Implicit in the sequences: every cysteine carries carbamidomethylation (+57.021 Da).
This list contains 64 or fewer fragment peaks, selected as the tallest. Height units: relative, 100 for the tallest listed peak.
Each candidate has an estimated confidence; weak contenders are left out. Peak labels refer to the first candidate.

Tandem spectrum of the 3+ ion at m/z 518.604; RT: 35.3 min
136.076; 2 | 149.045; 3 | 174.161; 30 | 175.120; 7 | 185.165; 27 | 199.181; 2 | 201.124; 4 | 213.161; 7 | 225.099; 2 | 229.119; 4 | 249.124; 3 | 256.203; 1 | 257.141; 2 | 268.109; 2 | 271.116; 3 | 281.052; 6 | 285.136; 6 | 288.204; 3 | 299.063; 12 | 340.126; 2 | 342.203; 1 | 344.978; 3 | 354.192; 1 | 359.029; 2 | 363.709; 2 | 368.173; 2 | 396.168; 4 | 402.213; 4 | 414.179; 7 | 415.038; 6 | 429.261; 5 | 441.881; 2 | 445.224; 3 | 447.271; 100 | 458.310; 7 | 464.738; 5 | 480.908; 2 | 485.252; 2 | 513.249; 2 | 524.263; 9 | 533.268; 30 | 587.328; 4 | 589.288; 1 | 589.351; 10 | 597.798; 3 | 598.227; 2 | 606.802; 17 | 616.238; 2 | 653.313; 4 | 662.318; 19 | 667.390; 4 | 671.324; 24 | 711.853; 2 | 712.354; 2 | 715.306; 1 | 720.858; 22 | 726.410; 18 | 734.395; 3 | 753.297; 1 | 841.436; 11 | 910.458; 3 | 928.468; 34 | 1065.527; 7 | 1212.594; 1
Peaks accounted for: 928.468 y7; 533.268 y8^2; 185.165 a2; 671.324 y10^2; 720.858 y11^2; 662.318 y10-H2O^2; 726.410 y5; 606.802 y9^2; 841.436 y6; 589.351 y4; 524.263 y8-H2O^2; 213.161 b2; 175.120 y1; 414.179 int EFH; 1065.527 y8; 458.310 y3; 285.136 int FH; 464.738 y7^2; 229.119 int VE; 396.168 int EFH-H2O; 201.124 int VE-CO; 597.798 y9-H2O^2; 288.204 y2; 910.458 y7-H2O; 712.354 y11-H2O^2 13C; 340.126 int HSD; 363.709 y5^2; 711.853 y11-H2O^2; 225.099 int HS; 257.141 int FH-CO; 480.908 y11^3; 513.249 int VEFH; 1212.594 y9; 342.203 b3
Candidate: IVEFHSDHMK[Acetyl]IR (99%)
PTMs: acetylation on K10
Matched intensity: 59%
Bonds covered: 11 of 11
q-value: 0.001
Source protein: Pyruvate decarboxylase isozyme 1 (PDC1, P06169)
Location: 306-317
Species: Saccharomyces cerevisiae
Observed mass: 1552.790 Da
Order taken from the database: none

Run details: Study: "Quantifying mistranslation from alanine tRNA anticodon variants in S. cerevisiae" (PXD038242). Taxon: Saccharomyces cerevisiae. Conditions of this sample: material: cells; medium: medium lacking leucine and uracil. Proteolysis: trypsin. Setup: Orbitrap Eclipse, HCD.